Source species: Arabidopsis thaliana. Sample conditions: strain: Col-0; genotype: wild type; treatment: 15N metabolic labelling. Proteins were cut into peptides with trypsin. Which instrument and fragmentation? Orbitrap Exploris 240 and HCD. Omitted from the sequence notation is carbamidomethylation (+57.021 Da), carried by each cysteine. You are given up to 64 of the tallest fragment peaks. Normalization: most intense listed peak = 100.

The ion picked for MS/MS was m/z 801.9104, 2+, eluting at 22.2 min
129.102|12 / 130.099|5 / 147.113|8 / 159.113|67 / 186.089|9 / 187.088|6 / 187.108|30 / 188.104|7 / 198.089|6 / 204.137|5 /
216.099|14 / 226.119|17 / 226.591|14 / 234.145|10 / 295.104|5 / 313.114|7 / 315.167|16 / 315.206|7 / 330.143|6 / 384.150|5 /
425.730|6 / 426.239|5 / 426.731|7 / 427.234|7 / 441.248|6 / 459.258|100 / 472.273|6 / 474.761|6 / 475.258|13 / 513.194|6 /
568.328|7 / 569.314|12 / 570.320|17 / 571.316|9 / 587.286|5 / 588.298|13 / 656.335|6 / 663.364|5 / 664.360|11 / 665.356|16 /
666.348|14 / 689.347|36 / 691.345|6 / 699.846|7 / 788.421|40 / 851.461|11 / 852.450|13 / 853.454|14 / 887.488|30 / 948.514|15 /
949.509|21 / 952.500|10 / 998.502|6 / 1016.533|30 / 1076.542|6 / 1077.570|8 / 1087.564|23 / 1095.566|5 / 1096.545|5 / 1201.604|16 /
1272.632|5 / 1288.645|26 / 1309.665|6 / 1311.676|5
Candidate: SVQSNAEVVTEPQSK, 0.99
Formula: C66H111N19O27
Monoisotopic mass: 1601.7897 Da
Share of listed intensity explained: 62%
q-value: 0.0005
From protein: Photosynthetic NDH subunit of lumenal location 5, chloroplastic (PNSL5, Q9ASS6)
Species: Arabidopsis thaliana
Ion assignments:
459.258	y4
159.113	a2
788.421	y7
689.347	y6
187.108	b2
1016.533	y9
887.488	y8
1288.645	y12
1087.564	y10
226.119	internal PQ
315.167	b3
1201.604	y11
216.099	internal QS
588.298	y5
129.102	y1-H2O
234.145	y2
186.089	internal NA
147.113	y1
699.846	y13-H2O²⁺
188.104	internal QS-CO
330.143	internal QSN
998.502	y9-H2O
198.089	internal QS-H2O
441.248	y4-H2O
587.286	b6